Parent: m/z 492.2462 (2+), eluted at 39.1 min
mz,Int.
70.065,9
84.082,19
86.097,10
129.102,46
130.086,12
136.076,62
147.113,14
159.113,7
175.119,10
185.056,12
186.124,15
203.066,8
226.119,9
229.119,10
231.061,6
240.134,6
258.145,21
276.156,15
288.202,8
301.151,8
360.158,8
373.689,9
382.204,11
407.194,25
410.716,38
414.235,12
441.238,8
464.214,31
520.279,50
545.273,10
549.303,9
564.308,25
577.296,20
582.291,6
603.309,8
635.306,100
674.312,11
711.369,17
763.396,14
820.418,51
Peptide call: YGKDLMEK
Probability: 99%
Chemical formula: C43H70N10O14S | Matched intensity: 79% | Protein's organism: Mus musculus | Neutral mass: 982.478 Da | Termini: one end was not made by the enzyme | Order taken from the database: none
Explained peaks: 635.31 y5; 136.08 imm Y; 820.42 y7; 520.28 y4; 129.10 y1-18; 410.72 y7^2; 464.21 b4; 407.19 y3; 258.15 y2-18; 577.30 b5; 84.08 imm K-17; 186.12 int GK; 276.16 y2; 763.40 y6; 147.11 y1; 414.24 int GKDL; 130.09 y1-17; 382.20 y6^2; 86.10 imm L/I; 229.12 int DL; 549.30 a5; 373.69 y6-17^2; 360.16 int DLM; 301.15 int GKD

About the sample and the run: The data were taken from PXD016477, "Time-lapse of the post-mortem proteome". The sample analysed here came from Mus musculus. This study follows the proteome of the mouse mandible (dentary) through post-mortem time to see which cellular pathways persist or change after death. Dentaries from adult male mice kept at 21 °C after death were collected at 1, 3, 6, 24, 96, 168 and 720 h post-mortem, with three or four dentaries per time point, and compared by label-free spectral counting. Recorded for this sample: strain: CBB6F1; material: mandible (dentary); genotype: wild type; treatment: post-mortem at 21 °C; time: 24 h post-mortem. The protease here was trypsin. Recorded on Q Exactive.